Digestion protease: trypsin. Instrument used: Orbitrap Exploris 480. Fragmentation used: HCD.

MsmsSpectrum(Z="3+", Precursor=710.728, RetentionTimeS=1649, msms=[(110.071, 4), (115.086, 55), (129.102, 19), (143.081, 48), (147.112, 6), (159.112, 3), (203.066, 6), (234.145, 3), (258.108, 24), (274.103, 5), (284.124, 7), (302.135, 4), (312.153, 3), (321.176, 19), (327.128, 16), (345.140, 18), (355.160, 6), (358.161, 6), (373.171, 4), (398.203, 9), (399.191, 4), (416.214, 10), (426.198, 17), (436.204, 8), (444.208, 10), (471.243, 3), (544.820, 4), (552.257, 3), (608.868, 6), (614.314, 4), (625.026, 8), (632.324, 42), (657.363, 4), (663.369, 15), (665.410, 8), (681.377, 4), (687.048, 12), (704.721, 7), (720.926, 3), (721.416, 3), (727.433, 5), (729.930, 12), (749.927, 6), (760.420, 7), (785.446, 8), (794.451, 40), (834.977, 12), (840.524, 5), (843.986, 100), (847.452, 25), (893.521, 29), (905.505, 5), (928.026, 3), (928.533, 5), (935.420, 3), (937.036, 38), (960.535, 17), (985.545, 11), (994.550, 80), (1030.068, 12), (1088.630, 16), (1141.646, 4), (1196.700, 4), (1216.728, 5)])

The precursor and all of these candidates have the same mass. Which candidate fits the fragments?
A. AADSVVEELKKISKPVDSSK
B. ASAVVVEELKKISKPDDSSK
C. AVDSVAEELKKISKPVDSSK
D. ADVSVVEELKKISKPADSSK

A (AADSVVEELKKISKPVDSSK).

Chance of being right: 0.99
Fragment assignments:
115.09: a(2)
129.10: y(1)-H2O
143.08: b(2)
147.11: y(1)
203.07: int DS
234.15: y(2)
258.11: b(3)
274.10: int ADS
284.12: int DSV-H2O
302.14: int DSV
312.15: int PVD
321.18: y(3)
327.13: b(4)-H2O
345.14: b(4)
358.16: int VEE
373.17: int ADSV
416.21: a(5)
426.20: b(5)-H2O
436.20: y(4)
444.21: b(5)
471.24: int VEEL
544.82: y(10)++
608.87: y(11)++
614.31: y(6)-H2O
625.03: y(17)+++
632.32: y(6)
663.37: y(18)+++
665.41: y(12)++
687.05: y(19)+++
704.72: precursor-H2O+++
720.93: y(13)-H2O++
721.42: y(13)-NH3++
729.93: y(13)++
749.93: b(14)++
760.42: y(7)
785.45: y(14)-H2O++
794.45: y(14)++
834.98: y(15)-H2O++
843.99: y(15)++
847.45: y(8)
893.52: y(16)++
905.51: b(17)++
928.03: y(17)-H2O++
928.53: y(17)-H2O++ 13C
937.04: y(17)++
960.54: y(9)
985.55: y(18)-H2O++
994.55: y(18)++
1030.07: y(19)++
1088.63: y(10)
1216.73: y(11)